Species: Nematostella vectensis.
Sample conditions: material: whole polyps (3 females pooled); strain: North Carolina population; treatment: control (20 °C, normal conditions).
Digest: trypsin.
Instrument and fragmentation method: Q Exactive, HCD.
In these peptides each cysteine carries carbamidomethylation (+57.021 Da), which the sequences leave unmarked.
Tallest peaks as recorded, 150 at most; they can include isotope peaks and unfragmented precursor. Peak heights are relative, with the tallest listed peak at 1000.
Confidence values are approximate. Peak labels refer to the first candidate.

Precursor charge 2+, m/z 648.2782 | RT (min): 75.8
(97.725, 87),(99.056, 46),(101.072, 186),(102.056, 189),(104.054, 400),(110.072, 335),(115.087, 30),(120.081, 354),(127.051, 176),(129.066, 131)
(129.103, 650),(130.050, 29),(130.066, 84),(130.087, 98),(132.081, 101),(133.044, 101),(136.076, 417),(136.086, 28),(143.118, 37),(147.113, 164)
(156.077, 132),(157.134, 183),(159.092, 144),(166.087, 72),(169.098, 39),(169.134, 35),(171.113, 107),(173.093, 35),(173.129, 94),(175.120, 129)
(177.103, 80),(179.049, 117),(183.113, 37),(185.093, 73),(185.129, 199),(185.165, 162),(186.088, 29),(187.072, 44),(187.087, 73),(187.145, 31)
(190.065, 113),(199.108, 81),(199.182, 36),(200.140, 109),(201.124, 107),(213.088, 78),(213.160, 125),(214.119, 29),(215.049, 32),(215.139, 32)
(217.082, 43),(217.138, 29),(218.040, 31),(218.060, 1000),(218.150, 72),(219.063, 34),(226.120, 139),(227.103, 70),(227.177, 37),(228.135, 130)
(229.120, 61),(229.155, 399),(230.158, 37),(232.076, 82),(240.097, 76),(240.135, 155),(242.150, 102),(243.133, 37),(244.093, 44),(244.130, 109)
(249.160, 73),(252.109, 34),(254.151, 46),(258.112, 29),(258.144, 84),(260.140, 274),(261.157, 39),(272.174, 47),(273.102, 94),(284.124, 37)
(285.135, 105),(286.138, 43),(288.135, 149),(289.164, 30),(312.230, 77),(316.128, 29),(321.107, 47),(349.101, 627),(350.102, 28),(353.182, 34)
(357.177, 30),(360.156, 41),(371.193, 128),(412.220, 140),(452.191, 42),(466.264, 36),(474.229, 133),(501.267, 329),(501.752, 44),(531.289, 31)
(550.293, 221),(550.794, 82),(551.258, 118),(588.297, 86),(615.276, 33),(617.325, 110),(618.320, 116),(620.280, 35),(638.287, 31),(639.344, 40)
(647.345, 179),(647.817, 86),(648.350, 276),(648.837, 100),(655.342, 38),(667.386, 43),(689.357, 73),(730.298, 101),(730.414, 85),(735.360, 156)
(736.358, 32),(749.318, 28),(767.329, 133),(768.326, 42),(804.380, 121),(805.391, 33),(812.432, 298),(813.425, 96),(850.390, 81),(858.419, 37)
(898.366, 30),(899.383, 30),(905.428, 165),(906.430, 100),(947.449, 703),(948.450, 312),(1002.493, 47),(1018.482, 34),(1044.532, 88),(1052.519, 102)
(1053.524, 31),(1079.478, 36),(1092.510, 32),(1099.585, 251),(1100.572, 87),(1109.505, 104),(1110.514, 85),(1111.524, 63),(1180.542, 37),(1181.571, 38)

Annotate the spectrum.
m/z 218.060: b2
m/z 947.449: y9
m/z 349.101: b3
m/z 104.054: Imm-M
m/z 120.081: Imm-F
m/z 501.267: y5
m/z 948.450: y9 M+1
m/z 412.220: int PADK
m/z 474.229: y9^2+
m/z 190.065: a2
m/z 200.140: y2-H2O
m/z 201.124: y2-NH3
m/z 133.044: a1
m/z 588.297: y6
m/z 850.390: y8
m/z 218.150: y2
m/z 321.107: a3
m/z 360.156: int PDF
m/z 284.124: int PAD
m/z 219.063: b2 M+1
m/z 615.276: int PDFSPA
m/z 350.102: b3 M+1

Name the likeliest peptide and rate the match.
CGMPDFSPADKA - 99%

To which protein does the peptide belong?
Peptidase metallopeptidase domain-containing protein (NEMVEDRAFT_v1g83189, A7RJ22), residues 56 to 67.

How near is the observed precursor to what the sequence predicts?
The theoretical m/z is 648.2734, which gives an error of +7.4 ppm.

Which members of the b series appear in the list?
b2 and b3.

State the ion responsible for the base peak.
That's b2 at m/z 218.060, in other words the first 2 residues (CG), charge 1+.